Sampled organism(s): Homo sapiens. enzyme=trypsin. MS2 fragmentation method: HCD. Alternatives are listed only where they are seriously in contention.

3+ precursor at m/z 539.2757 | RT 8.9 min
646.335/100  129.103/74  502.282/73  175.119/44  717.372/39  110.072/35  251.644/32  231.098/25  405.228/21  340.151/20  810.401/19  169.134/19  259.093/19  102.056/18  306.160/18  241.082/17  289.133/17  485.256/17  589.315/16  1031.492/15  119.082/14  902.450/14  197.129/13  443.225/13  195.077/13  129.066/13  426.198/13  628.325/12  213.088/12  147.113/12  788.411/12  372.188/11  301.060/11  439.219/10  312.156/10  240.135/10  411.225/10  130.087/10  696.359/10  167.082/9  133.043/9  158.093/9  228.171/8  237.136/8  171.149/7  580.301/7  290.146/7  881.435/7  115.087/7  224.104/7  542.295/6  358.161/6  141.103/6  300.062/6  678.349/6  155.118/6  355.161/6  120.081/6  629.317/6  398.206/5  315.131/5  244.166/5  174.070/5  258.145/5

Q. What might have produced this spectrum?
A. EEVVKENAAGSPVMR, secure

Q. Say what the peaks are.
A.
y(1): 175.119
y(2): 306.160
y(3): 405.228
y(4): 502.282
y(4)(2+): 251.644
y(5): 589.315
y(6): 646.335
y(7): 717.372
y(8): 788.411
y(9): 902.450
y(10): 1031.492
y(11)(2+): 580.301
b(2): 259.093
b(3): 358.161
y(1)-NH3: 158.093
y(2)-NH3: 289.133
y(4)-NH3: 485.256
y(6)-H2O: 628.325
b(2)-H2O: 241.082
b(3)-H2O: 340.151
b(4)-H2O: 439.219
b(6)-H2O: 696.359
b(7)-H2O: 810.401
b(8)-H2O: 881.435
a(1): 102.056
a(2): 231.098
internal AG: 129.066
internal PV-CO: 169.134
internal PV: 197.129
internal VK: 228.171
internal KE-H2O: 240.135
internal KE: 258.145
internal ENA: 315.131
internal KEN: 372.188
internal KENA: 443.225

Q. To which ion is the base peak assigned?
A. For m/z 646.335, the assignment is y(6): the last 6 residues (GSPVMR), charge 1+.

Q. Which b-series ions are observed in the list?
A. b2 and b3.

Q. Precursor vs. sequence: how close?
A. A theoretical m/z of 539.2751 puts the error at +1.1 ppm.

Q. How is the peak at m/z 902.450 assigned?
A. It is y(9) at m/z 902.450: the last 9 residues (NAAGSPVMR), charge 1+.